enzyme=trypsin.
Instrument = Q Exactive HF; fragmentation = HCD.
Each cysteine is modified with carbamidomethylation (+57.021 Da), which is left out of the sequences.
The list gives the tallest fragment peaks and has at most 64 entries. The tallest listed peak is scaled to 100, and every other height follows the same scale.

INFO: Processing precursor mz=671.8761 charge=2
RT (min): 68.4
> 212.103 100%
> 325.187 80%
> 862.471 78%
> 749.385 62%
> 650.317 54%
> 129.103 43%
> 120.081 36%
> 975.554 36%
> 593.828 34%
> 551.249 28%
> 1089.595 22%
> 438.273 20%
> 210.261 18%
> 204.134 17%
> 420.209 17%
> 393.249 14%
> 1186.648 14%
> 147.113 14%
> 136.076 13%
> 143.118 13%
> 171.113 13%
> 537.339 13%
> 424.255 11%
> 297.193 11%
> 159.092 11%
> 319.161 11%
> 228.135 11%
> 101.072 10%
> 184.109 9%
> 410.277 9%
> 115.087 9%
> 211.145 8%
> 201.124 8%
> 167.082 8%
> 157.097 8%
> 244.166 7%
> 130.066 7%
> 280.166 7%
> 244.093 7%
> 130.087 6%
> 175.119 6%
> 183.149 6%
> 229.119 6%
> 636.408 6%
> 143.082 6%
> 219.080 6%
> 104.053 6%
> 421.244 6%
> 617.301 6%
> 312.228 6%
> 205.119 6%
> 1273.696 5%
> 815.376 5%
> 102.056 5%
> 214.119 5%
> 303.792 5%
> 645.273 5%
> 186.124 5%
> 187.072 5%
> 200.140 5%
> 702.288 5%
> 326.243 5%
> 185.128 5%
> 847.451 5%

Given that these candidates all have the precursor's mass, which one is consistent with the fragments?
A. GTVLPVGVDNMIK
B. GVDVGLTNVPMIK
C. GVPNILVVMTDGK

Answer: C
Totals of matched b and y ions: 1 for A, 4 for B and 13 for C.

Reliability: high, 99%
Explained peaks:
- 212.103: int PN
- 325.187: int PNI
- 862.471: y8
- 749.385: y7
- 650.317: y6
- 129.103: a2
- 975.554: y9
- 593.828: y11++
- 551.249: y5
- 1089.595: y10
- 438.273: int PNIL
- 204.134: y2
- 420.209: y4
- 1186.648: y11
- 147.113: y1
- 537.339: int PNILV
- 424.255: int VPNI
- 319.161: y3
- 228.135: int NI
- 184.109: int PN-CO
- 157.097: b2
- 130.087: y1-NH3
- 636.408: int PNILVV
- 104.053: imm(M)
- 312.228: int LVV
- 186.124: y2-H2O
- 200.140: int NI-CO
- 326.243: int ILV